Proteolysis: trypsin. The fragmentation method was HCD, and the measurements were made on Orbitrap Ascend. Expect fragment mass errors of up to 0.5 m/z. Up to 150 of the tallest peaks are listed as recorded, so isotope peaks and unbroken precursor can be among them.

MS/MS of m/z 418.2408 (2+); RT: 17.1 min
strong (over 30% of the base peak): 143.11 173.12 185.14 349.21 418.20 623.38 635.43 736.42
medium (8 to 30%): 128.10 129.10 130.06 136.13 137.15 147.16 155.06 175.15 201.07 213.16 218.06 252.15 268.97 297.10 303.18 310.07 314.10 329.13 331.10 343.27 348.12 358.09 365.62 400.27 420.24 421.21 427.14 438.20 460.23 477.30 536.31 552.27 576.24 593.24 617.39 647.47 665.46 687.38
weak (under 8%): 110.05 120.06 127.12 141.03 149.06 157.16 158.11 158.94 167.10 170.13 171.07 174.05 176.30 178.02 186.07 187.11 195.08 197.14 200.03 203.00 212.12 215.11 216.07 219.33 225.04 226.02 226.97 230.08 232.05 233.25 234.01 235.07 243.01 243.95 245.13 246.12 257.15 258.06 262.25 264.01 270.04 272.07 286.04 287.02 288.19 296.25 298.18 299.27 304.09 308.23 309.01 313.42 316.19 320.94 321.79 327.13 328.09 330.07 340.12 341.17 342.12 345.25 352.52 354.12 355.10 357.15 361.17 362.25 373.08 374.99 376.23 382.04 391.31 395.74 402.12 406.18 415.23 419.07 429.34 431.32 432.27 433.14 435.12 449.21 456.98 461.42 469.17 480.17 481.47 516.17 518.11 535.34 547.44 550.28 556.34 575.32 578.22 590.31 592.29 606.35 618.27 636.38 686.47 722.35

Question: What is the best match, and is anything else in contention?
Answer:
1) SLGTQPPK[+8.0142] - 0.99

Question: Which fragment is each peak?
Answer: a2 173.12 | y3 349.21 | y6 635.43 | b2 201.07 | y1-H2O 137.15 | y2 252.15 | y4-NH3 460.23 | y3-H2O or a4 331.10 | y4 477.30 | y1 155.06 | b3 258.06 | y4-NH3 M+1 461.42 | y6 M+1 636.38

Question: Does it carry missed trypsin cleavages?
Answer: It has none.